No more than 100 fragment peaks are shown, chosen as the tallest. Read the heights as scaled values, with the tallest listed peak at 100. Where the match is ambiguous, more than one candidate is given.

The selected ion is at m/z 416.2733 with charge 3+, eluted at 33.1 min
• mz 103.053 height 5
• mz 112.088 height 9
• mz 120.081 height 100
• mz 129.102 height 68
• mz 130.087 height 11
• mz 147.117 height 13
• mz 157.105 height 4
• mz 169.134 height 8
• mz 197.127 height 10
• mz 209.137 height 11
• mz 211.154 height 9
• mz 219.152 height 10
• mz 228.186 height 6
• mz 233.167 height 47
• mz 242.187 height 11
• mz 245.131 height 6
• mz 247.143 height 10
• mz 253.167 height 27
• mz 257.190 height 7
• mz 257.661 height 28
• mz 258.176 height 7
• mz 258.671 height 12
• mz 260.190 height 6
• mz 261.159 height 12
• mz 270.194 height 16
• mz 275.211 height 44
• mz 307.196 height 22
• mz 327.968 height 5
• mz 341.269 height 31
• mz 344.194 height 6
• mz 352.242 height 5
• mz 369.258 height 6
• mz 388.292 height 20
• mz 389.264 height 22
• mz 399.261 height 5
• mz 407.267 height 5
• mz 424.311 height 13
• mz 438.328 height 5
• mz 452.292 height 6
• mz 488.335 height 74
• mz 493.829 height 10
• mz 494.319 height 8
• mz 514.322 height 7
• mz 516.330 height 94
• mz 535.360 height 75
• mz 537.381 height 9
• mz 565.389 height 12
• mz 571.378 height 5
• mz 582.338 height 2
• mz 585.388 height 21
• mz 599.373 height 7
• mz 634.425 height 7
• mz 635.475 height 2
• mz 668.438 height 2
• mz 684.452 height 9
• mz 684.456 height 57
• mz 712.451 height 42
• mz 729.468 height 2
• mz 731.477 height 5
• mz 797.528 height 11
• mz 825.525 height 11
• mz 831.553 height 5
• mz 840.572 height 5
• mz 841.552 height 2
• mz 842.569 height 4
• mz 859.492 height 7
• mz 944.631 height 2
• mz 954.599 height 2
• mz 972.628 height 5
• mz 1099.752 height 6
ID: FIRVPVFLKK (prob. 99%)
Precursor error: +1.5 ppm; Intensity explained: 70%; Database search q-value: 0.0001; Observed mass: 1245.798 Da; Order not fixed by the main ion series: none
Fragment annotation:
imm R-NH3: 112.088
imm F: 120.081
y1-H2O: 129.102
y1-NH3: 130.087
int VP-CO: 169.134
int VP: 197.127
b3++: 209.137
a2: 233.167
int LK: 242.187
int VF: 247.143
b4++: 258.671
b2: 261.159
int IR: 270.194
y2: 275.211
b5++: 307.196
y3: 388.292
a3: 389.264
y7-NH3++: 407.267
a4: 488.335
y8++: 493.829
b4: 516.330
y4: 535.360
y5: 634.425
a6: 684.456
b6: 712.451
y6: 731.477
b8-H2O: 954.599
y9: 1099.752

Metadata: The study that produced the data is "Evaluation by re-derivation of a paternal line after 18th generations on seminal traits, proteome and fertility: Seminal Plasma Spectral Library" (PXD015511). The sample under study is from Oryctolagus cuniculus. Sample details: strain: paternal line R; material: seminal plasma; extract: 1D SDS-PAGE gel slices, in-gel trypsin digest. Proteolysis: trypsin. MS used: TripleTOF 5600.